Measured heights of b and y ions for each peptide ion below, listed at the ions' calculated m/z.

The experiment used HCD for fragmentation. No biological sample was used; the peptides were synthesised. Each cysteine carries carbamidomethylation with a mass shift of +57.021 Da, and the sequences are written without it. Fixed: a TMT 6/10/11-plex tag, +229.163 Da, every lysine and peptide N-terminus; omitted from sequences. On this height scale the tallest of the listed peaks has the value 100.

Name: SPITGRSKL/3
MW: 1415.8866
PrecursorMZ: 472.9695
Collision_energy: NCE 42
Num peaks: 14
132.102 5 y1
317.202 100 b1
395.261 3 y5 2+
414.255 9 b2
421.258 11 b6 2+
445.785 9 y6 2+
489.360 21 y2
502.327 3 y7 2+
527.339 40 b3
550.853 42 y8 2+
576.392 40 y3
628.387 11 b4
685.408 8 b5
928.541 6 b7

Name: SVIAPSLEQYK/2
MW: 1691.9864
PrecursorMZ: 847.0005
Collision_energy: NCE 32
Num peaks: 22
317.202 49 b1
376.276 40 y1
416.271 89 b2
529.355 100 b3
539.339 26 y2
547.308 5 y7 2+
582.827 2 y8 2+
600.392 100 b4
667.398 22 y3
697.445 2 b5
784.477 6 b6
796.440 12 y4
897.561 5 b7
909.524 5 y5
996.556 5 y6
1026.603 6 b8
1093.609 55 y7
1154.662 5 b9
1164.646 23 y8
1277.730 10 y9
1317.725 2 b10
1376.799 3 y10

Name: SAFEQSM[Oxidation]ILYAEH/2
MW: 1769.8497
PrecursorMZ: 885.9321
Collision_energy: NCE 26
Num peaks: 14
156.077 100 y1
285.119 34 y2
356.156 32 y3
388.239 5 b2
519.220 28 y4
535.308 6 b3
632.304 8 y5
792.409 8 b5
1026.476 15 b7
1139.560 15 b8
1252.645 25 b9
1415.708 15 b10
1486.745 18 b11
1615.787 22 b12

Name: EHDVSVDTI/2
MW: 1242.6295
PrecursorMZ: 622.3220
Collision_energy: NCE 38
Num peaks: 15
132.102 11 y1
233.150 31 y2
348.177 1 y3
355.687 56 b4 2+
359.213 15 b1
399.203 86 b5 2+
448.737 3 b6 2+
496.272 24 b2
506.251 44 b7 2+
556.775 1 b8 2+
611.299 100 b3
710.367 37 b4
797.399 43 b5
896.468 8 b6
1011.494 18 b7